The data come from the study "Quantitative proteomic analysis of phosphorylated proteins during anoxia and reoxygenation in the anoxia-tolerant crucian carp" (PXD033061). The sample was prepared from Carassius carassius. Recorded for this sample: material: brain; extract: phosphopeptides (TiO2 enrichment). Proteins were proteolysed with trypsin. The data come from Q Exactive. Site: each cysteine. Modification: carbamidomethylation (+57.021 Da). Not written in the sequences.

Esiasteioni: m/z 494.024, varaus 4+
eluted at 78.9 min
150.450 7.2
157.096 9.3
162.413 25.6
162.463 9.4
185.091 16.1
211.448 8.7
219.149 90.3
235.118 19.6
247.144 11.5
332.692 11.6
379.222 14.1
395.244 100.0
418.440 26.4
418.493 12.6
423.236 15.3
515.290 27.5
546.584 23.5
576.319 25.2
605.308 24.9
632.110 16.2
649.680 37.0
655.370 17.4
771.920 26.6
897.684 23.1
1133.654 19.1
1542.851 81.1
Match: VFPSPHVLQLHLSSHFK
Confidence in the match: 60%
Other candidates: something unlisted, probability 40%
Precursor neutral mass: 1972.067 Da
Interpreted peaks:
m/z 219.149: a2
m/z 247.144: b2
m/z 576.319: y15+++
m/z 605.308: y5
m/z 771.920: b14++
m/z 1542.851: b14